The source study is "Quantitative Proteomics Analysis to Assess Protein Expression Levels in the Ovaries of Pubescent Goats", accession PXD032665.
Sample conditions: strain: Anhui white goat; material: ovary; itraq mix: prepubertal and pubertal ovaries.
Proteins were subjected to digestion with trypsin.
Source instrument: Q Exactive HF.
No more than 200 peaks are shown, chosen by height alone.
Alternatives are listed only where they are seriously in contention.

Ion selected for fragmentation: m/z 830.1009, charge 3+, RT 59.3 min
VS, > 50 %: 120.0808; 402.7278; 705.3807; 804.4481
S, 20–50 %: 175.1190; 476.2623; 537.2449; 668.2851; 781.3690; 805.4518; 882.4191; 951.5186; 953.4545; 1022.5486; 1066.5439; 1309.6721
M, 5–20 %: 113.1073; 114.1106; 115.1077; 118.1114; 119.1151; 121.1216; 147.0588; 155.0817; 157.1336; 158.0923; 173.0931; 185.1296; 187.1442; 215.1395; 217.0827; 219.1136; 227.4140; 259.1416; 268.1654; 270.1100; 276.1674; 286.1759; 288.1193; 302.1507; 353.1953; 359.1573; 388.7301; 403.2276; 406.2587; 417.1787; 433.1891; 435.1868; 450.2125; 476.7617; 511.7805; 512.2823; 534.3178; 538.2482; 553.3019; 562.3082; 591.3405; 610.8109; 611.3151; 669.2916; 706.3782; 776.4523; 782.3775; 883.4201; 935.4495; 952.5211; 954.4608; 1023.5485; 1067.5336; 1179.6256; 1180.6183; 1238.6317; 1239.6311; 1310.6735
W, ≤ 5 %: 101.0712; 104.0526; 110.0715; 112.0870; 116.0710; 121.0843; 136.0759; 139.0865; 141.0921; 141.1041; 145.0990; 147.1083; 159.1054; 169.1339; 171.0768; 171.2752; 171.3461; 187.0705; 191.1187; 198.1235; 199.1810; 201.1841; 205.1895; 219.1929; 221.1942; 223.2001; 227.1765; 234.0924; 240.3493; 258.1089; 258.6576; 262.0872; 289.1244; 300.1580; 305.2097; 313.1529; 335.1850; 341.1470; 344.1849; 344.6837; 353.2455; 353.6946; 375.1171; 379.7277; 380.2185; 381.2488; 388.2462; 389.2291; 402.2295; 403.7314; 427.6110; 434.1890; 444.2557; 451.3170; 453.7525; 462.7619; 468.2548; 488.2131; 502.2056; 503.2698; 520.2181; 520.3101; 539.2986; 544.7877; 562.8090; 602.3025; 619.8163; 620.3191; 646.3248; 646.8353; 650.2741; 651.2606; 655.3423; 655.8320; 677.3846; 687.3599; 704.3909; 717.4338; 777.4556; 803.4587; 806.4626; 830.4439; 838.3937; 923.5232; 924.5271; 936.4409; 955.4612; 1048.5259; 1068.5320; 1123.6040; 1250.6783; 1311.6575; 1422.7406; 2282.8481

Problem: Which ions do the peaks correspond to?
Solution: y1+ = 175.1190; y2+ = 276.1674; y3+ = 450.2125; y4+ = 537.2449; y5+ = 668.2851; y6+ = 781.3690; y7+ = 882.4191; y8+ = 953.4545; y9+ = 1066.5439; y10+ = 1179.6256; b1+ = 406.2587; b2+ = 534.3178; b3+ = 591.3405; b4+ = 705.3807; b5+ = 804.4481; b6+ = 951.5186; b7+ = 1022.5486; b8+ = 1123.6040; b9+ = 1238.6317; b10+ = 1309.6721; b11+ = 1422.7406; y1-NH3+ = 158.0923; y2-NH3+ = 259.1416; y3-NH3+ = 433.1891; y4-NH3+ = 520.2181; y5-H2O+ = 650.2741; y5-NH3+ = 651.2606; y8-H2O+ = 935.4495; y9-H2O+ = 1048.5259; a4+ = 677.3846; a5+ = 776.4523; a6+ = 923.5232; AT-H2O internal = 155.0817; AI-CO internal = 157.1336; AT internal = 173.0931; AI internal = 185.1296; DA internal = 187.0705; TL-CO internal = 187.1442; FA-CO internal = 191.1187; IL-CO internal = 199.1810; TL internal = 215.1395; TD internal = 217.0827; FA internal = 219.1136; IL internal = 227.1765; SC(pam)-CO internal = 234.0924; SC(pam) internal = 262.0872; LAT-H2O internal = 268.1654; ATD-H2O internal = 270.1100; LAT internal = 286.1759; ATD internal = 288.1193; DAI internal = 300.1580; ATDA internal = 359.1573; FATD internal = 435.1868; imm. Q = 101.0712; imm. M = 104.0526; imm. R-NH3 = 112.0870; intact tag = 305.2097; reporter = 113.1073; reporter = 114.1106; reporter = 115.1077; reporter = 118.1114; reporter = 119.1151; reporter = 121.1216; ATD internal M+1 = 289.1244; y3-NH3+ M+1 = 434.1890; y4+ M+1 = 538.2482; y5+ M+1 = 669.2916; b4+ M+1 = 706.3782; a5+ M+1 = 777.4556; y6+ M+1 = 782.3775; b5+ M+1 = 805.4518; b5+ M+2 = 806.4626; y7+ M+1 = 883.4201; a6+ M+1 = 924.5271; b6+ M+1 = 952.5211; y8+ M+1 = 954.4608; y8+ M+2 = 955.4612; b7+ M+1 = 1023.5485; b9+ M+1 = 1239.6311; b10+ M+1 = 1310.6735

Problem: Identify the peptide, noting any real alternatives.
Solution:
1) (itraq8)-TQGNVFATDAILATLMSC(pam)TR (prob. 0.90)

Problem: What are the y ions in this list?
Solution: y1, y2, y3, y4, y5, y6, y7, y8, y9 and y10.